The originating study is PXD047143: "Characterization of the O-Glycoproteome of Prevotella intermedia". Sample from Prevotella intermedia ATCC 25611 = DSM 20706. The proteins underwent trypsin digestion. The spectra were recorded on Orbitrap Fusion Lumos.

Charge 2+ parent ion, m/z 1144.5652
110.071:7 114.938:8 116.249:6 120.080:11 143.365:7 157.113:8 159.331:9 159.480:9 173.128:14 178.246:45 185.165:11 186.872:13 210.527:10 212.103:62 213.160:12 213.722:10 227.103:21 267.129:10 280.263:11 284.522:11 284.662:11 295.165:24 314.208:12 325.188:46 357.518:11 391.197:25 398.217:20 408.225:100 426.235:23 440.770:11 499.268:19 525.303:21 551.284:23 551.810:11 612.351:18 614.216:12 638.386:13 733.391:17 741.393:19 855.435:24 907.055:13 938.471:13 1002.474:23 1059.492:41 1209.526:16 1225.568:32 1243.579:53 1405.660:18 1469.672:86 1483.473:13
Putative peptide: FLHTLENM(ox)GPSPEPNLTVLY - 0.99
PTMs: oxidation on M8
Formula: C104H158N24O32S
Calculated monoisotopic mass: 2287.1195 Da
Error: -1.6 ppm
Backbone bonds with an ion: 10 of 19
Neutral mass: 2287.116 Da
Cleavage: one end was not made by the enzyme
Peak annotations:
110.071 7 imm(H)
114.938 8 none
116.249 6 none
120.080 11 imm(F)
143.365 7 none
157.113 8 none
159.331 9 none
159.480 9 none
173.128 14 none
178.246 45 none
185.165 11 none
186.872 13 none
210.527 10 none
212.103 62 none
213.160 12 none
213.722 10 none
227.103 21 none
267.129 10 none
280.263 11 none
284.522 11 none
284.662 11 none
295.165 24 y2
314.208 12 internal LTV
325.188 46 internal PNL
357.518 11 none
391.197 25 none
398.217 20 b3
408.225 100 none
426.235 23 internal PNLT
440.770 11 none
499.268 19 b4
525.303 21 internal PNLTV
551.284 23 internal PEPNL
551.810 11 none
612.351 18 b5
614.216 12 none
638.386 13 internal PNLTVL
733.391 17 none
741.393 19 b6
855.435 24 b7
907.055 13 none
938.471 13 b8-CH4SO
1002.474 23 b8
1059.492 41 b9
1209.526 16 none
1225.568 32 b11-H2O
1243.579 53 b11
1405.660 18 none
1469.672 86 b13
1483.473 13 none